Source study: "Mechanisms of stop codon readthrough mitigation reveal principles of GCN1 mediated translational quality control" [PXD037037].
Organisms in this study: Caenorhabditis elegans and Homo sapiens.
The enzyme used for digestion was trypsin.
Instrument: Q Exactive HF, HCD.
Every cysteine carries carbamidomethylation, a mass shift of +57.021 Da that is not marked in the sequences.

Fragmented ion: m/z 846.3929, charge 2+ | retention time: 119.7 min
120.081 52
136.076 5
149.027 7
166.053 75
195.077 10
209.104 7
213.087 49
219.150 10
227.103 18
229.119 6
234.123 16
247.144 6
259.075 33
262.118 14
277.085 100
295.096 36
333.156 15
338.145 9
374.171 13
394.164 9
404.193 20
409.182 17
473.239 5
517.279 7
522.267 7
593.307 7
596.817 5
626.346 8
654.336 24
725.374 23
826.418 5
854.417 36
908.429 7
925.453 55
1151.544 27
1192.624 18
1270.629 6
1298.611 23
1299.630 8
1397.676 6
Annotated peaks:
120.081	immonium F
166.053	y1
209.104	int HA
219.150	int FV-CO
227.103	int PE
229.119	int VE
234.123	a2
247.144	int FV
262.118	b2
277.085	y2-H2O
295.096	y2
333.156	b3
338.145	int HAE
374.171	int PEF
394.164	y3
404.193	b4
409.182	int HAEA
473.239	int PEFV
517.279	b5
654.336	b6
725.374	b7
826.418	a8
854.417	b8
908.429	b9-NH3
925.453	b9
1151.544	b11
1270.629	a12
1298.611	b12
1397.676	b13
Assignment: NFAAIHAEAPEFVEM(ox)
Posterior probability: 99%
Monoisotopic mass: 1690.7661 Da | Precursor error: +3.0 ppm | Bond coverage: 12 of 14 | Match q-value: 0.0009 | Protein's organism: Caenorhabditis elegans